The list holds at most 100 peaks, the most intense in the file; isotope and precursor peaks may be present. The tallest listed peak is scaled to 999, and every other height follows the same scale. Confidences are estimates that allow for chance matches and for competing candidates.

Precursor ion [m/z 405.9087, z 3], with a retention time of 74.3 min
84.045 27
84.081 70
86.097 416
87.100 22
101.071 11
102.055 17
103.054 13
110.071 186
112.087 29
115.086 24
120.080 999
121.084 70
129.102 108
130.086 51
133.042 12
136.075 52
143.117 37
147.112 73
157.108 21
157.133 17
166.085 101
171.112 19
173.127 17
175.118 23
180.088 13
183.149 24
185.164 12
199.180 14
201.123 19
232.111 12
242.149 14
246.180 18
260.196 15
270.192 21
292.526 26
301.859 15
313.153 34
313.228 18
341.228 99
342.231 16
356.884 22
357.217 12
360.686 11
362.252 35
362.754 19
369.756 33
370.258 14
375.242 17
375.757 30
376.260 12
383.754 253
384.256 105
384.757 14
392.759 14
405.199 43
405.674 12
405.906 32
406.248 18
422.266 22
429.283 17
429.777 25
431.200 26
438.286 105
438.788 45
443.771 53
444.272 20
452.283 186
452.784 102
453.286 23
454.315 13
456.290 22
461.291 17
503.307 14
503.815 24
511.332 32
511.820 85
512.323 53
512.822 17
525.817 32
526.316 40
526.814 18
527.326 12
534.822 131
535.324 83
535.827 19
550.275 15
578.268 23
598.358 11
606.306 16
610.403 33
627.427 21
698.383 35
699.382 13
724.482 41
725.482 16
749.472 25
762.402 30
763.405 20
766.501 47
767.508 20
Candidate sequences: {"RIALGVRHFF": 0.99}
Chemical formula: C58H90N18O11
Explained intensity: 63%
Neutral mass: 1214.704 Da
Fragment annotation: 120.08 = imm. F | 86.10 = imm. L/I | 383.75 = b7++ | 452.28 = b8++ | 110.07 = imm. H | 384.26 = b7++ M+1 | 452.78 = b8++ M+1 | 166.09 = y1 | 341.23 = b3 | 121.08 = imm. F M+1 | 443.77 = b8-NH3++ | 766.50 = b7 | 526.32 = b9++ M+1 | 143.12 = internal LG-CO | 313.15 = y2 | 610.40 = b6 | 405.91 = precursor+++ | 511.33 = b5 | 525.82 = b9++ | 762.40 = y6 | 112.09 = imm. R-NH3 | 749.47 = b7-NH3 | 453.29 = b8++ M+2 | 87.10 = imm. L/I M+1 | 270.19 = b2 | 763.41 = y6 M+1 | 767.51 = b7 M+1 | 444.27 = b8-NH3++ M+1 | 171.11 = internal LG | 526.81 = b9++ M+2 | 375.24 = b7-NH3++ | 342.23 = b3 M+1 | 606.31 = y4 | 242.15 = internal ALG | 384.76 = b7++ M+2 | 454.32 = b4

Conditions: Proteins were subjected to digestion with trypsin. For these measurements the instrument was Q Exactive Plus and fragmentation was done by HCD.